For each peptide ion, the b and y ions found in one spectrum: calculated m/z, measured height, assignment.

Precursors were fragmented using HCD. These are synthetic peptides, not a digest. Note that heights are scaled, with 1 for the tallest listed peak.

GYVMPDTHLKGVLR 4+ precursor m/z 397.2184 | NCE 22
[
221.092(0.090) = b_2
308.531(0.030) = y_8³⁺
320.160(0.030) = b_3
379.224(0.350) = y_10³⁺
422.904(0.100) = y_11³⁺
444.293(0.030) = y_4
462.293(0.080) = y_8²⁺
519.806(0.050) = y_9²⁺
568.333(1.000) = y_10²⁺
572.388(0.020) = y_5
633.853(0.040) = y_11²⁺
685.472(0.010) = y_6
]

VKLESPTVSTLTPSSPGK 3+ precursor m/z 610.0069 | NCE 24
[
147.113(0.020) = y_1
228.171(0.080) = b_2
286.656(0.220) = y_6²⁺
301.187(0.120) = y_3
337.179(0.130) = y_7²⁺
341.255(0.020) = b_3
378.219(0.020) = b_7²⁺
388.219(0.030) = y_4
427.753(0.060) = b_8²⁺
444.245(0.020) = y_9²⁺
470.297(0.040) = b_4
471.269(0.040) = b_9²⁺
475.251(0.040) = y_5
487.761(0.020) = y_10²⁺
521.793(0.030) = b_10²⁺
557.329(0.050) = b_5
572.304(1.000) = y_6
578.335(0.050) = b_11²⁺
628.858(0.210) = b_12²⁺
636.346(0.020) = y_13²⁺
673.352(0.760) = y_7
755.430(0.140) = b_7
786.436(0.220) = y_8
854.498(0.160) = b_8
887.483(0.100) = y_9
941.530(0.060) = b_9
974.515(0.120) = y_10
1042.578(0.130) = b_10
1155.662(0.040) = b_11
1256.710(0.050) = b_12
]

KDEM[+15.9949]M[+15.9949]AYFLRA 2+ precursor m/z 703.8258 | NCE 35
[
244.129(0.488) = b_2
246.156(0.279) = y_2
359.240(0.302) = y_3
373.172(0.256) = b_3
444.226(0.023) = y_7²⁺
506.309(0.698) = y_4
520.207(0.023) = b_4
659.302(0.070) = b_10²⁺
669.372(0.884) = y_5
738.280(0.047) = b_6
740.409(1.000) = y_6
887.444(0.186) = y_7
901.343(0.047) = b_7
1163.522(0.047) = y_9
1278.549(0.047) = y_10
]

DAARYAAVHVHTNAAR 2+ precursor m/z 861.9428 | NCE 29
[
175.119(0.122) = y_1
258.108(0.020) = b_3
414.210(0.082) = b_4
431.236(0.020) = y_4
532.284(0.031) = y_5
577.273(0.010) = b_5
596.305(0.020) = b_11²⁺
655.342(0.020) = y_12²⁺
669.343(0.061) = y_6
703.850(0.041) = b_13²⁺
739.368(0.051) = b_14²⁺
768.411(0.041) = y_7
768.911(0.031) = y_14²⁺
774.887(0.051) = b_15²⁺
804.429(1.000) = y_15²⁺
818.416(0.031) = b_8
905.470(0.061) = y_8
955.474(0.031) = b_9
1004.538(0.031) = y_9
1054.543(0.051) = b_10
1075.576(0.031) = y_10
1146.613(0.031) = y_11
1191.602(0.020) = b_11
1309.676(0.071) = y_12
1548.767(0.041) = b_15
]

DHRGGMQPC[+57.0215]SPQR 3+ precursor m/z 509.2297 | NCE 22
[
253.093(0.020) = b_2
327.642(0.030) = b_6²⁺
372.677(0.500) = y_6²⁺
391.672(1.000) = b_7²⁺
400.230(0.070) = y_3
436.706(0.010) = y_7²⁺
440.198(0.040) = b_8²⁺
487.262(0.110) = y_4
520.213(0.080) = b_9²⁺
563.729(0.040) = b_10²⁺
637.298(0.050) = y_11²⁺
647.293(0.070) = y_5
654.278(0.070) = b_6
676.285(0.010) = b_12²⁺
744.346(0.660) = y_6
782.336(0.230) = b_7
]

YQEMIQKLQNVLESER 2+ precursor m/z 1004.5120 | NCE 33
[
175.119(0.200) = y_1
292.129(0.710) = b_2
304.162(0.060) = y_2
391.194(0.340) = y_3
421.172(1.000) = b_3
520.236(0.220) = y_4
552.212(0.390) = b_4
608.338(0.060) = y_10²⁺
633.320(0.260) = y_5
665.296(0.140) = b_5
672.367(0.060) = y_11²⁺
728.910(0.050) = y_12²⁺
732.389(0.130) = y_6
793.355(0.060) = b_6
794.430(0.130) = y_13²⁺
846.432(0.300) = y_7
858.951(0.110) = y_14²⁺
921.450(0.030) = b_7
922.980(0.060) = y_15²⁺
974.490(0.620) = y_8
1034.534(0.130) = b_8
1087.574(0.830) = y_9
1162.593(0.040) = b_9
1215.669(0.520) = y_10
1343.728(0.630) = y_11
1375.704(0.030) = b_11
1456.812(0.210) = y_12
1587.852(0.050) = y_13
1716.895(0.060) = y_14
]

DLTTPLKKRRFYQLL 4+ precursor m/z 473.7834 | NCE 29
[
132.102(0.310) = y_1
229.118(0.190) = b_2
245.186(0.040) = y_2
330.166(0.020) = b_3
487.973(0.440) = y_11³⁺
521.656(0.100) = y_12³⁺
549.982(0.230) = b_13³⁺
555.338(0.400) = y_13³⁺
562.340(0.050) = y_8²⁺
587.677(0.120) = b_14³⁺
593.033(0.040) = y_14³⁺
626.388(0.030) = y_9²⁺
682.930(0.030) = y_10²⁺
731.456(1.000) = y_11²⁺
781.980(0.030) = y_12²⁺
824.470(0.030) = b_13²⁺
832.504(0.010) = y_13²⁺
]

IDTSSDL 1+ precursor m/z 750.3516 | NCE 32
[
132.102(0.130) = y_1
229.118(1.000) = b_2
247.129(0.400) = y_2
330.166(0.490) = b_3
334.161(0.200) = y_3
417.198(0.110) = b_4
421.193(0.120) = y_4
504.230(0.100) = b_5
522.241(0.140) = y_5
619.257(0.180) = b_6
]

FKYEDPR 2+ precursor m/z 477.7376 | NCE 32
[
175.119(0.060) = y_1
272.172(1.000) = y_2
276.171(0.090) = b_2
439.234(0.040) = b_3
516.241(0.010) = y_4
679.305(0.130) = y_5
683.304(0.070) = b_5
]

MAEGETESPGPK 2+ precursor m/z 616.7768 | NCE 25
[
203.085(0.730) = b_2
244.166(0.020) = y_2
301.187(0.020) = y_3
332.127(0.370) = b_3
358.185(0.020) = y_7²⁺
389.149(0.080) = b_4
398.240(0.250) = y_4
451.217(0.020) = y_9²⁺
485.272(0.310) = y_5
515.738(0.210) = y_10²⁺
518.192(0.140) = b_5
551.257(0.190) = y_11²⁺
614.314(0.240) = y_6
619.239(0.040) = b_6
715.362(0.640) = y_7
748.282(0.030) = b_7
835.314(0.030) = b_8
844.405(0.200) = y_8
901.426(1.000) = y_9
1030.469(0.870) = y_10
1101.506(0.280) = y_11
]

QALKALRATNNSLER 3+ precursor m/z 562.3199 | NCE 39
[
175.119(1.000) = y_1
200.103(0.253) = b_2
304.162(0.074) = y_2
313.187(0.063) = b_3
417.246(0.063) = y_3
441.282(0.021) = b_4
504.278(0.116) = y_4
530.778(0.063) = y_9²⁺
587.320(0.242) = y_10²⁺
618.321(0.095) = y_5
622.839(0.853) = y_11²⁺
686.886(0.600) = y_12²⁺
732.363(0.074) = y_6
743.428(0.484) = y_13²⁺
778.947(0.137) = y_14²⁺
833.411(0.074) = y_7
904.448(0.158) = y_8
]

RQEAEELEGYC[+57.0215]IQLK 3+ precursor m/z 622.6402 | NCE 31
[
147.113(0.090) = y_1
260.197(0.080) = y_2
285.167(0.020) = b_2
307.648(0.020) = b_5²⁺
331.189(0.030) = y_5²⁺
372.170(0.040) = b_6²⁺
388.255(0.100) = y_3
412.720(0.030) = y_6²⁺
414.210(0.070) = b_3
428.712(0.020) = b_7²⁺
485.247(0.120) = b_4
493.233(0.010) = b_8²⁺
501.340(0.140) = y_4
521.744(0.010) = b_9²⁺
614.289(0.300) = b_5
661.370(0.290) = y_5
743.332(1.000) = b_6
824.433(0.120) = y_6
856.416(0.330) = b_7
881.455(0.480) = y_7
985.458(0.100) = b_8
1010.498(0.210) = y_8
1042.480(0.110) = b_9
1123.582(0.020) = y_9
1205.543(0.030) = b_10
1365.574(0.010) = b_11
]

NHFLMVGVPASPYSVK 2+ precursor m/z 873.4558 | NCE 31
[
147.113(0.077) = y_1
252.109(0.769) = b_2
399.178(0.692) = b_3
512.262(0.385) = b_4
593.329(0.385) = y_5
643.302(0.308) = b_5
680.361(0.154) = y_6
742.370(0.154) = b_6
799.392(0.154) = b_7
848.451(1.000) = y_8
898.460(0.231) = b_8
947.520(0.077) = y_9
1004.541(0.461) = y_10
1103.609(0.231) = y_11
1234.650(0.231) = y_12
1347.734(0.154) = y_13
1494.802(0.077) = y_14
]